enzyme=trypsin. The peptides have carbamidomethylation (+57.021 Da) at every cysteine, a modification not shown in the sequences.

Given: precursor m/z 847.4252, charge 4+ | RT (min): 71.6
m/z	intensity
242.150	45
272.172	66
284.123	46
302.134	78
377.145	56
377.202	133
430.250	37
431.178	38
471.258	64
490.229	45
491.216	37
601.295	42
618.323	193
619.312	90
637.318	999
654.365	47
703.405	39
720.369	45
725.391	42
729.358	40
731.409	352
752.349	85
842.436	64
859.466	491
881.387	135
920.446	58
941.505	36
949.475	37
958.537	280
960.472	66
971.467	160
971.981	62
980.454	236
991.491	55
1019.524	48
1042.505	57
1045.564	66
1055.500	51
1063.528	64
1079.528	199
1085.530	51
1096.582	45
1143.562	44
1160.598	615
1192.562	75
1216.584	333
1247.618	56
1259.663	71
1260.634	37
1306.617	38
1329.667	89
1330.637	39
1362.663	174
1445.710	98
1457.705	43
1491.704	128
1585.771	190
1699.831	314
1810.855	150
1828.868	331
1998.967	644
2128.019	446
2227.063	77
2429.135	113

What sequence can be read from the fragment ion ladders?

The precursor ion (m/z 847.4252, charge 4+) has a neutral mass of 3385.672 Da.

Take water plus a proton (19.018) as the start and read the y series from the C-terminus:
y? 377.202: +358.184 = a gap, left open
y? 637.318: +260.116 = possibly L/I + M(+15.99), or P + Y (order not shown)
y? 752.349: +115.031 = D
y? 881.387: +129.038 = E
y? 980.454: +99.067 = V
y? 1079.528: +99.074 = V
y? 1216.584: +137.056 = H
y? 1329.667: +113.083 = L/I
y? 1585.771: +256.104 = a mass that would fit Q + Q
y? 1699.831: +114.060 = N
y? 1828.868: +129.037 = E
y? 1998.967: +170.099 = possibly A + V, or G + L/I (order not shown)
y? 2128.019: +129.052 = E
y? 2429.135: +301.116 = possibly D + W (order not shown)
Gap between the last y ion and the whole peptide (MH+): 957.54 = a gap, left open

b series | from N-terminus | start H+ (1.007):
b? 471.258: +470.251 = a gap, left open
b? 618.323: +147.065 = F
b? 731.409: +113.086 = L/I
b? 859.466: +128.057 = Q
b? 958.537: +99.071 = V
b? 1045.564: +87.027 = S
b? 1160.598: +115.034 = D
b? 1259.663: +99.065 = V
b? 1445.710: +186.047 = possibly A + D, or E + G (order not shown)

Joining the ladders at b 1445.710 and y 1998.967: 56.99 = G
Joining the ladders at b 1445.710 and y 1828.868: 113.11 = L/I

Sequence with mass gaps: <470.251>FLQVSDVEGLEN<256.104>LHVVED<260.116><358.184>. Mass does not tell L from I, so L stands for either.

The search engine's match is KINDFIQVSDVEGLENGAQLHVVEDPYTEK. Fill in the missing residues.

Gap 470.251 -> KIND (470.249)
Gap 256.104 -> GAQ (256.117)
Gap 260.116 -> PY (260.116)
Gap 358.184 -> TEK (358.185)
The peptide's calculated mass is 3385.668 Da.

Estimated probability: 99%
Peak assignments: {"y3 +TEK": 377.202, "y5 +PY": 637.318, "y6 +D": 752.349, "y7 +E": 881.387, "y8 +V": 980.454, "y9 +V": 1079.528, "y10 +H": 1216.584, "y11 +L": 1329.667, "y12 +Q": 1457.705, "y12^2+": 729.358, "y14 +GA": 1585.771, "y15 +N": 1699.831, "y16 +E": 1828.868, "y17^2+ +L": 971.467, "y18 +G": 1998.967, "y19 +E": 2128.019, "y20 +V": 2227.063, "y22 +SD": 2429.135, "b4": 471.258, "b5 +F": 618.323, "b6 +I": 731.409, "b7 +Q": 859.466, "b8 +V": 958.537, "b9 +S": 1045.564, "b10 +D": 1160.598, "b11 +V": 1259.663, "b13 +EG": 1445.710, "y5-18": 619.312, "y12-18^2+": 720.369, "y16-18": 1810.855, "y18-17^2+": 991.491, "y19-18^2+": 1055.500, "b5-17": 601.295, "b7-17": 842.436, "b8-17": 941.505, "b10-17": 1143.562, "IQ internal": 242.150, "VSD-18 internal": 284.123, "VSD internal": 302.134, "NDF internal": 377.145, "SDVE internal": 431.178, "INDF internal": 490.229, "PYTE internal": 491.216}